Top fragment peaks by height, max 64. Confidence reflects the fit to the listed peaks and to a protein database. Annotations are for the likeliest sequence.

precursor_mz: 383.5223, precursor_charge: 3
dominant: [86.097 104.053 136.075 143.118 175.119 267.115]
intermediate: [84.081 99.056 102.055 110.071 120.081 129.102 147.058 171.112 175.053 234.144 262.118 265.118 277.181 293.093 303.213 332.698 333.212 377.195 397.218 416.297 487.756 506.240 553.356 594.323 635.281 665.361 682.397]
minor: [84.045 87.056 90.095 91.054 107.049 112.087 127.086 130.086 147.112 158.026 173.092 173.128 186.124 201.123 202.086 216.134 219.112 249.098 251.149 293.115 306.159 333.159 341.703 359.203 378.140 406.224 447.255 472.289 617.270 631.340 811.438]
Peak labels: 175.12 is y1 +R | 303.21 is y2 +K | 416.30 is y3 +L | 553.36 is y4 +H | 277.18 is y4++ | 682.40 is y5 +E | 341.70 is y5++ | 811.44 is y6 +E | 406.22 is y6++ | 487.76 is y7++ +Y | 175.05 is b1 +(+43.01)-M | 332.70 is y5-H2O++ | 397.22 is y6-H2O++ | 147.06 is a1 | 251.15 is internal-HL | 265.12 is internal-YE-CO | 293.12 is internal-YE | 84.05 is E-H2O immonium | 84.08 is K-NH3 immonium | 86.10 is L/I immonium | 102.06 is E immonium | 104.05 is M immonium | 110.07 is H immonium | 112.09 is R-NH3 immonium | 136.08 is Y immonium
Peptide call: (+43.01)-MYEEHLKR - 0.99
Modifications: carbamylation on the N-terminus
Chemical formula: C49H77N15O15S
Matched intensity: 57%
Bond coverage: 7 of 7
From protein: Enhancer of rudimentary homolog (ERH, P84090)
Organism: Homo sapiens
Measured neutral mass: 1147.545 Da
Residues the ladder does not order: none

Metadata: The sample was prepared from Homo sapiens. Recorded for this sample: material: cultured cells; fraction: HILIC fraction 10. Proteolysis: trypsin. Fragmentation method: HCD.